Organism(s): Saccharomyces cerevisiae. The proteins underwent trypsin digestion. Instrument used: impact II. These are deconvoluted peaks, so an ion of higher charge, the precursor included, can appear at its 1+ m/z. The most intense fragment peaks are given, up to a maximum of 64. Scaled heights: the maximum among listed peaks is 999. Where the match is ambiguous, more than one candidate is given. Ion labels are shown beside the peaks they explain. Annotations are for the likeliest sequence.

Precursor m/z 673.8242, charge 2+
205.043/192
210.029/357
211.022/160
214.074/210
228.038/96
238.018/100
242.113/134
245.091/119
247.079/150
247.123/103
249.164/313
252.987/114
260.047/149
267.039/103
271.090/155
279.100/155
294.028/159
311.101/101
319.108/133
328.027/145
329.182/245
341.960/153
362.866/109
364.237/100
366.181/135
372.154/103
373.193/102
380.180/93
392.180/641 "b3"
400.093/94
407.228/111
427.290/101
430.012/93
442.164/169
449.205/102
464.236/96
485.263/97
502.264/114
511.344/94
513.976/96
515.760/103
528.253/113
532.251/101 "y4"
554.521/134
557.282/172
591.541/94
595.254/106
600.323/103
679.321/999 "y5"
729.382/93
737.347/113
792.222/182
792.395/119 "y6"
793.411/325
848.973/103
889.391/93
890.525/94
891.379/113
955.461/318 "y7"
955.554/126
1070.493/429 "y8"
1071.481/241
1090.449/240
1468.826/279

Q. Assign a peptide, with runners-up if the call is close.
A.
* IYDYIFPMER - almost certain

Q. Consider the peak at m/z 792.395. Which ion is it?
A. You are looking at y6 at m/z 792.395, which corresponds to the last 6 residues (IFPMER), charge 1+.

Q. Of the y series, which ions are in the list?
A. y4, y5, y6, y7 and y8.

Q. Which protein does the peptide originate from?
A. Ribonuclease P protein component, mitochondrial (RPM2, Q02773), residues 498 to 507.

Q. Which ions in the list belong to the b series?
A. b3.